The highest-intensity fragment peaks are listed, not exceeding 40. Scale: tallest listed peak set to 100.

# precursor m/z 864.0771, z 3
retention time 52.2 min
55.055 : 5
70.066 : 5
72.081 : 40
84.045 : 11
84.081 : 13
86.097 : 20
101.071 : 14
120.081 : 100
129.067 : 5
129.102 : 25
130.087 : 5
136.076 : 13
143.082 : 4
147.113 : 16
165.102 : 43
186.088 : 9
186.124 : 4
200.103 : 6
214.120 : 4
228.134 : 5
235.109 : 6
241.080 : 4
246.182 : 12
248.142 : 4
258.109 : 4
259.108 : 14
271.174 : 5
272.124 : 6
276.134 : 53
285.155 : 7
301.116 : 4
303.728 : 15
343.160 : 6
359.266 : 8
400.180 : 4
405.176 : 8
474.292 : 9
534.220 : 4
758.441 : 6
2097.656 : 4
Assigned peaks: 147.113 (y1 +K); 246.182 (y2 +V); 359.266 (y3 +I); 474.292 (y4 +D); 758.441 (y7 +GNI); 276.134 (b2 +FQ); 405.176 (b3 +E); 534.220 (b4 +E); 129.102 (y1-H2O); 130.087 (y1-NH3); 259.108 (b2-NH3); 248.142 (a2); 129.067 (internal AG); 143.082 (internal AA); 186.088 (internal GQ); 200.103 (internal QA); 228.134 (internal NI); 258.109 (internal QE); 272.124 (internal GVD); 285.155 (internal GNI); 301.116 (internal DGQ); 343.160 (internal NID); 400.180 (internal GNID); 72.081 (V immonium); 84.045 (E-H2O immonium); 84.081 (K-NH3 immonium); 86.097 (L/I immonium); 101.071 (Q immonium); 120.081 (F immonium); 136.076 (Y immonium)
Peptide: FQEEM[+15.9949]KYDGQAAGVDFGNIDIVK 0.90
PTMs: oxidation on M5; Theoretical neutral mass: 2589.2057 Da; Error: +1.4 ppm; Intensity explained: 82%; Taxon: Fructobacillus tropaeoli; Order not shown by the fragments: F1-Q2, M5-F16, G17-I19

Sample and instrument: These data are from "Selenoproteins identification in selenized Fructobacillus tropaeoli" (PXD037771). Sample origin: Fructobacillus tropaeoli. Experimental condition: strain: CRL 2034; material: cell-free extract; medium: MRSf; time: 24 h growth; extract: size-exclusion chromatography selenium peak fraction, trypsin digest. Digestion protease: trypsin. Mass spectrometer: Q Exactive HF. Fragmentation method: HCD.